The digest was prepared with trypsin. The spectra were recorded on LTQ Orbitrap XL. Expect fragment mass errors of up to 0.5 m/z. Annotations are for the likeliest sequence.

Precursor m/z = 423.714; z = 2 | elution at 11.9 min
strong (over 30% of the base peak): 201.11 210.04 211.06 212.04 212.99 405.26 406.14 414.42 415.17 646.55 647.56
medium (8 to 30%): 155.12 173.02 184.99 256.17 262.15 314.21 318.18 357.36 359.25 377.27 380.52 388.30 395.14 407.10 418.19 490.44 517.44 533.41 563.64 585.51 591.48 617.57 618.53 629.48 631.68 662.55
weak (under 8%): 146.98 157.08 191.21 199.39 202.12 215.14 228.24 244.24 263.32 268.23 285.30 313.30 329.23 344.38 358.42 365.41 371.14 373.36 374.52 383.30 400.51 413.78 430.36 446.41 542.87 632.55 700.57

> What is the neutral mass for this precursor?
Taking the proton mass 1.00728 off the m/z and then multiplying by 2 gives 845.413 Da.

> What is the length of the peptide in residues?
It has 8 residues.

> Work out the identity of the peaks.
244.24 y2-H2O
262.15 y2
314.21 b3
359.25 y3
373.36 a4
383.30 b4-H2O
388.30 y7^2+
415.17 parent-H2O^2+
446.41 y4
533.41 y5
585.51 b6
662.55 y6
700.57 b7

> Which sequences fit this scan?
AIESSPDK - 95%

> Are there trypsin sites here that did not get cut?
No missed cleavages.

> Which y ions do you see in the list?
y2, y3, y4, y5, y6 and y7.

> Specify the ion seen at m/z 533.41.
It is y5 at m/z 533.41: the last 5 residues (SSPDK), charge 1+.

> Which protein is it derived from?
Forkhead box protein O3 (FOXO3, O43524), residues 169 to 176.